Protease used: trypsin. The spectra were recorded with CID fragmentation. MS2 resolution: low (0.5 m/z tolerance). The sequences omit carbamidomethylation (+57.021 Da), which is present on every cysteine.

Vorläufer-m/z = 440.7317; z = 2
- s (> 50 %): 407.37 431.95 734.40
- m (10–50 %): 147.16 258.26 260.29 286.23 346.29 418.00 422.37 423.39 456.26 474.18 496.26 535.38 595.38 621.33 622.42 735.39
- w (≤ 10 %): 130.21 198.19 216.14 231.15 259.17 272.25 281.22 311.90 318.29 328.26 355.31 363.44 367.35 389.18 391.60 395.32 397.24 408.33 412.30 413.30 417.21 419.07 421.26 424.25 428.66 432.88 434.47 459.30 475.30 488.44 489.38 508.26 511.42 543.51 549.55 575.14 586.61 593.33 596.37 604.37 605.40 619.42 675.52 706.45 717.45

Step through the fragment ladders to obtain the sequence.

The neutral mass is 879.449 Da for the 2+ precursor at m/z 440.7317.

The y series is read from the C-terminus and starts from water plus a proton (19.018):
y1 147.16: +128.14 = K/Q
y2 260.29: +113.13 = L/I
y3 407.37: +147.08 = F
y4 535.38: +128.01 = K/Q
y5 622.42: +87.04 = S
Gap between the last y ion and the whole peptide (MH+): 258.04 = a mass that would fit E + E

b ladder, read from the N-terminal end, beginning with a proton (1.007):
b2 259.17: +258.16 = a mass that would fit E + E
b3 346.29: +87.12 = S
b4 474.18: +127.89 = K/Q
b5 621.33: +147.15 = F
b6 734.40: +113.07 = L/I
Going from the last b ion to the whole peptide (MH+ minus water): 128.05 = K/Q

So far the sequence reads {258.16}S(K/Q)FL(K/Q), with masses in place of the unread parts. Any L could be I.

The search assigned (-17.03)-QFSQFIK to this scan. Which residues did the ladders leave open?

258.16 Da is (-17.03)-QF, whose residues add up to 258.100.
Whole peptide: calculated 879.449 Da, measured 879.449.

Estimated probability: 0.98
Fragment matches: 147.16 is y1 | 231.15 is a2 | 259.17 is b2 | 260.29 is y2 | 318.29 is a3 | 328.26 is b3-H2O | 346.29 is b3 | 407.37 is y3 | 408.33 is y3 M+1 | 431.95 is p-H2O++ | 456.26 is b4-H2O | 474.18 is b4 | 475.30 is b4 M+1 | 535.38 is y4 | 593.33 is a5 | 605.40 is y5-NH3 | 621.33 is b5 | 622.42 is y5 | 706.45 is a6 | 717.45 is b6-NH3 | 734.40 is b6 | 735.39 is b6 M+1